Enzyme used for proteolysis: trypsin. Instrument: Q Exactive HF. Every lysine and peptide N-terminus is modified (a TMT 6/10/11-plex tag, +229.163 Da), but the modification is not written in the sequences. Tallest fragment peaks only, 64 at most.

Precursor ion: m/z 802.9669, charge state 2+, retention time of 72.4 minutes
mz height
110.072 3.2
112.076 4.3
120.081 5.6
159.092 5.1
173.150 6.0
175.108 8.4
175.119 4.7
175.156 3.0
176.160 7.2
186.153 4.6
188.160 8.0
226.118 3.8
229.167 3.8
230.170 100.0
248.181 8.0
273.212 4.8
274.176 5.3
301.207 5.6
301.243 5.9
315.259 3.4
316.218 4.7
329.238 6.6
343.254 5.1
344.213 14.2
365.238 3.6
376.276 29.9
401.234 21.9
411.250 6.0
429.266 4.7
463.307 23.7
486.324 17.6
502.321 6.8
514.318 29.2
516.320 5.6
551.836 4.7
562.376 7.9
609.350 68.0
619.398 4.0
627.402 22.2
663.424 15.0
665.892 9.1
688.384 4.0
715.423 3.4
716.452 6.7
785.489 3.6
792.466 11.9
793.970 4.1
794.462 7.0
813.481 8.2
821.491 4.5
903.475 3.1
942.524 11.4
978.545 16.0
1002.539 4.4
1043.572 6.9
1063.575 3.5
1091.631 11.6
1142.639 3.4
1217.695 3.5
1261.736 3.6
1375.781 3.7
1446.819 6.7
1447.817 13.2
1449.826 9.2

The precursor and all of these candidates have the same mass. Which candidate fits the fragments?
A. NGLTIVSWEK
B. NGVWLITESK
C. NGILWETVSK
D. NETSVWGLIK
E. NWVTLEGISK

C, i.e. NGILWETVSK. Compare the matched b and y ions: 6 for A, 6 for B, 16 for C, 4 for D and 5 for E.

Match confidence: 99%
Labelled peaks: 159.092 (imm. W) | 230.170 (tag ion) | 316.218 (a1+) | 344.213 (b1+) | 376.276 (y1+) | 401.234 (b2+) | 463.307 (y2+) | 486.324 (a3+) | 514.318 (b3+) | 562.376 (y3+) | 627.402 (b4+) | 663.424 (y4+) | 785.489 (a5+) | 792.466 (y5+) | 793.970 (prec-H2O++) | 794.462 (prec-NH3++) | 813.481 (b5+) | 942.524 (b6+) | 978.545 (y6+) | 1043.572 (b7+) | 1091.631 (y7+) | 1142.639 (b8+) | 1261.736 (y9+)